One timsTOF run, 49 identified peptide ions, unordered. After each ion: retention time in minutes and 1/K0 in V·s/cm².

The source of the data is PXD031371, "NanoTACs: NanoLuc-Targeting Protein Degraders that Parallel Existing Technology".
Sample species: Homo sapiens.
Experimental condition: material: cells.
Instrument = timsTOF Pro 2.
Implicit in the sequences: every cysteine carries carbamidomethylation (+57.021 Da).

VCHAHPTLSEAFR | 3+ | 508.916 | 43.7 min | 0.826
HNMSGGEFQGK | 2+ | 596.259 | 13.0 min | 0.854
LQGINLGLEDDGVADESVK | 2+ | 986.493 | 88.6 min | 1.124
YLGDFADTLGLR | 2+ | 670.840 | 96.0 min | 0.939
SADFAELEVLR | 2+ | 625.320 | 88.5 min | 0.898
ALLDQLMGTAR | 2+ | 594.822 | 90.9 min | 0.889
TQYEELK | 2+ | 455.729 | 36.2 min | 0.800
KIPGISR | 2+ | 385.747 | 34.6 min | 0.737
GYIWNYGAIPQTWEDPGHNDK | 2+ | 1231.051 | 94.1 min | 1.246
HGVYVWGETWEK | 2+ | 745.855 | 71.4 min | 0.988
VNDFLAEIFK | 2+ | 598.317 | 104.0 min | 0.896
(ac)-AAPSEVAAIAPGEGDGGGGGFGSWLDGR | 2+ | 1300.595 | 107.3 min | 1.286
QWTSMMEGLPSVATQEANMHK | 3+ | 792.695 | 90.9 min | 1.065
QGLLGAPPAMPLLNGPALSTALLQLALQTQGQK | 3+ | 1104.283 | 118.6 min | 1.258
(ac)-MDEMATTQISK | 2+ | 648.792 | 73.2 min | 0.949
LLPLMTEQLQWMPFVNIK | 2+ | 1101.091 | 115.3 min | 1.199
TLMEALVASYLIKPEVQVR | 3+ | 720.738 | 107.0 min | 0.971
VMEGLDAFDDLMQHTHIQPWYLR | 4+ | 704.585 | 109.0 min | 0.919
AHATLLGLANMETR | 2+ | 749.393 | 72.6 min | 1.004
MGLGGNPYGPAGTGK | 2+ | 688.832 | 54.5 min | 0.948
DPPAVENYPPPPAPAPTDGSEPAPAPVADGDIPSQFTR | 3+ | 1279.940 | 93.8 min | 1.144
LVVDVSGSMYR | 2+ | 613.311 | 70.6 min | 0.885
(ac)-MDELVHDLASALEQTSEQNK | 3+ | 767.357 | 118.0 min | 0.953
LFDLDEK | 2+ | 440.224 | 63.1 min | 0.784
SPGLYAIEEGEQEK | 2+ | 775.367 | 63.8 min | 0.993
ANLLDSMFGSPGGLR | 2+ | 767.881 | 99.8 min | 0.998
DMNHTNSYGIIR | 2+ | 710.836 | 50.2 min | 0.952
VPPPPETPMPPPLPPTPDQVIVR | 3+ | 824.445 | 95.5 min | 0.924
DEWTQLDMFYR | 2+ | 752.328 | 100.7 min | 0.981
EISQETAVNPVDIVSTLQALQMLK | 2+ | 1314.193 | 116.1 min | 1.294
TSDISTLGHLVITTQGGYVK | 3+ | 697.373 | 88.5 min | 0.935
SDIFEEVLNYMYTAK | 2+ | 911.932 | 115.2 min | 1.098
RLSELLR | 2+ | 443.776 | 43.7 min | 0.813
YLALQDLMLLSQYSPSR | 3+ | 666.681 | 110.0 min | 0.897
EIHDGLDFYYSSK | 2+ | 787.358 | 70.4 min | 1.007
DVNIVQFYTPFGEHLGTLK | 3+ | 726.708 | 103.9 min | 0.882
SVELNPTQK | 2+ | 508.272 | 39.0 min | 0.814
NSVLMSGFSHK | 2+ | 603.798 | 48.6 min | 0.905
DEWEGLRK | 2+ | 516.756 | 43.7 min | 0.818
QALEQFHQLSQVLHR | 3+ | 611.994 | 75.2 min | 0.857
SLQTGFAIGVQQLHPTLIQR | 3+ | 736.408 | 92.0 min | 0.959
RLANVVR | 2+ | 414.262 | 13.5 min | 0.763
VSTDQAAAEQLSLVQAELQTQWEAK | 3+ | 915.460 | 105.9 min | 0.993
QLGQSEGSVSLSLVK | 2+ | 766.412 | 72.9 min | 1.004
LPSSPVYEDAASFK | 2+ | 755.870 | 74.9 min | 0.997
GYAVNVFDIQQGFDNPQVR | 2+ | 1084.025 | 97.8 min | 1.152
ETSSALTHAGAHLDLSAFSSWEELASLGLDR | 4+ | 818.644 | 109.8 min | 0.907
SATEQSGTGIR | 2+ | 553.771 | 12.7 min | 0.808
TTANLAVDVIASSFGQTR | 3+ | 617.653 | 99.7 min | 0.912